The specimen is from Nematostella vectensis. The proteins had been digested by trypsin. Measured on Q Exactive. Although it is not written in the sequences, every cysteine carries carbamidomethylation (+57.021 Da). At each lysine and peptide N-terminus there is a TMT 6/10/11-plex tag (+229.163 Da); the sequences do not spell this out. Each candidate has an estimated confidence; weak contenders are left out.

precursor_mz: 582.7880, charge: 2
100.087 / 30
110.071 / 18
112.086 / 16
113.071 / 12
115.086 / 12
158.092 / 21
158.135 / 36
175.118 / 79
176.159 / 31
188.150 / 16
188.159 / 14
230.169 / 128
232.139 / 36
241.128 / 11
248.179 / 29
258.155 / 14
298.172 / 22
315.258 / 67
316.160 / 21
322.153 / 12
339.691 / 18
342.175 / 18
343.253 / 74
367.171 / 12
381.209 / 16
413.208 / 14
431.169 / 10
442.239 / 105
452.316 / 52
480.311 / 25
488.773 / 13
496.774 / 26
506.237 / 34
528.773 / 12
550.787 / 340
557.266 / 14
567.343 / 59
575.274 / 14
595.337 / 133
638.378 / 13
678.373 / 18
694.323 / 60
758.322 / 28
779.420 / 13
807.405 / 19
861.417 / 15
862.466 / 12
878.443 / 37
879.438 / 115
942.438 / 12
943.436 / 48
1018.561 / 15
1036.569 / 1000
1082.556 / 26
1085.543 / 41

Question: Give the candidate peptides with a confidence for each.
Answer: IHDM[+15.9949]TM[+15.9949]R (0.98)

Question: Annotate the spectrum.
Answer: imm. H at 110.071, imm. R-NH3 at 112.086, y1-NH3 at 158.092, y1 at 175.118, cleaved tag at 230.169, y2-CH4SO at 258.155, a1 at 315.258, y2 at 322.153, b1 at 343.253, b5-H2O^2 at 413.208, a2 at 452.316, b2 at 480.311, y4-CH4SO at 506.237, precursor-CH4SO^2 at 550.787, a3 at 567.343, b3 at 595.337, b4-CH4SO at 678.373, y6-CH4SO at 758.322, b5-CH4SO at 779.420